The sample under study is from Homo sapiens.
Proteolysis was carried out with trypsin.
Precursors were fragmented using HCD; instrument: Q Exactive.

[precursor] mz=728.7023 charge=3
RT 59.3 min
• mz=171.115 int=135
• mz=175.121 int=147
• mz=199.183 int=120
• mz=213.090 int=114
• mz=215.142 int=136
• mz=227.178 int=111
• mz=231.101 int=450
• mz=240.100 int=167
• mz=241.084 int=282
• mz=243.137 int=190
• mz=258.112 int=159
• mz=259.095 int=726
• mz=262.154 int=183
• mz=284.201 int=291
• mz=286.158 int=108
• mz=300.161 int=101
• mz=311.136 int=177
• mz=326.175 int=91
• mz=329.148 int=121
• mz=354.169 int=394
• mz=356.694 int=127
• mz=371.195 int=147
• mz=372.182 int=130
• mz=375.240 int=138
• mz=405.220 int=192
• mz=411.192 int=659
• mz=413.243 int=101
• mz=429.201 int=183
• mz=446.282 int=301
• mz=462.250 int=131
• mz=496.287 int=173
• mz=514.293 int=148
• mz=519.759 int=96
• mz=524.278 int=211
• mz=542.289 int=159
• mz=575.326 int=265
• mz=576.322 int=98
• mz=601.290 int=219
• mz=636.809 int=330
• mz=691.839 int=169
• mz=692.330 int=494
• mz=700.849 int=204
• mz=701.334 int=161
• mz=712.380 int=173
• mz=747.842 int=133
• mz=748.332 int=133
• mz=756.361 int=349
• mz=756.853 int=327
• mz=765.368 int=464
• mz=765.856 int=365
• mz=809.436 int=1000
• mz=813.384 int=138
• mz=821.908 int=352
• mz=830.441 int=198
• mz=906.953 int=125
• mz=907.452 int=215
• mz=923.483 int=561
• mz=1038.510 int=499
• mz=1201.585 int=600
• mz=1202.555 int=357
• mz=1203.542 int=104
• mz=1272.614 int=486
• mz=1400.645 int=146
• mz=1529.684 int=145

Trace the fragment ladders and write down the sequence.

Precursor record: m/z 728.7023 | charge 3+ | neutral mass 2183.085 Da.

y-ion series, C-terminus onward, starting at 19.018 (water plus a proton):
y1 175.121: +156.103 = R
y2 262.154: +87.033 = S
y3 375.240: +113.086 = L/I
y4 446.282: +71.042 = A
y5 575.326: +129.044 = E
y6 712.380: +137.054 = H
y7 809.436: +97.056 = P
y8 923.483: +114.047 = N
y9 1038.510: +115.027 = D
y10 1201.585: +163.075 = Y
y11 1272.614: +71.029 = A
End of the y ladder to MH+: 911.48 = an unread stretch

The b ladder begins at 1.007 (a proton) and is read from the N-terminus:
b2 259.095: +258.088 = maybe E + E
b3 372.182: +113.087 = L/I
b4 429.201: +57.019 = G
b5 542.289: +113.088 = L/I

Across the two ladders, b 542.289 to the complement of y 1272.614: 370.20 = an unread stretch

Combined: <gap 258.088>LGL<gap 370.20>AYDNPHEALSR. These steps give only the mass of each gap. Leu and Ile weigh the same, so both are written L.

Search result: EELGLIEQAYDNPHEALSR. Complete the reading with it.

EE weighs 258.085, for the gap of 258.088.
IEQ weighs 370.185, for the gap of 370.20.
Calculated mass 2183.049 Da; observed 2183.085 Da.

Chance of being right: 99%
Labelled peaks: internal-LG = 171.115, y(1) = 175.121, internal-LI-28 = 199.183, internal-EL-28 = 215.142, internal-LI = 227.178, a(2) = 231.101, internal-EQ-18 = 240.100, b(2)-18 = 241.084, internal-EL = 243.137, internal-EQ = 258.112, b(2) = 259.095, y(2) = 262.154, internal-LGL = 284.201, internal-ELG = 300.161, internal-EQA-18 = 311.136, internal-EQA = 329.148, b(3)-18 = 354.169, y(6)^2 = 356.694, internal-IEQ = 371.195, b(3) = 372.182, y(3) = 375.240, y(7)^2 = 405.220, b(4)-18 = 411.192, internal-ELGL = 413.243, b(4) = 429.201, y(4) = 446.282, y(8)^2 = 462.250, a(5) = 514.293, y(9)^2 = 519.759, b(5)-18 = 524.278, b(5) = 542.289, y(5) = 575.326, y(10)^2 = 601.290, y(11)^2 = 636.809, y(12)-18^2 = 691.839, y(12)-17^2 = 692.330, y(12)^2 = 700.849, y(6) = 712.380, y(13)-18^2 = 756.361, y(13)-17^2 = 756.853, y(13)^2 = 765.368, y(7) = 809.436, y(14)-17^2 = 813.384, y(14)^2 = 821.908, y(16)^2 = 906.953, y(16)^2 iso1 = 907.452, y(8) = 923.483, y(9) = 1038.510, y(10) = 1201.585, y(11) = 1272.614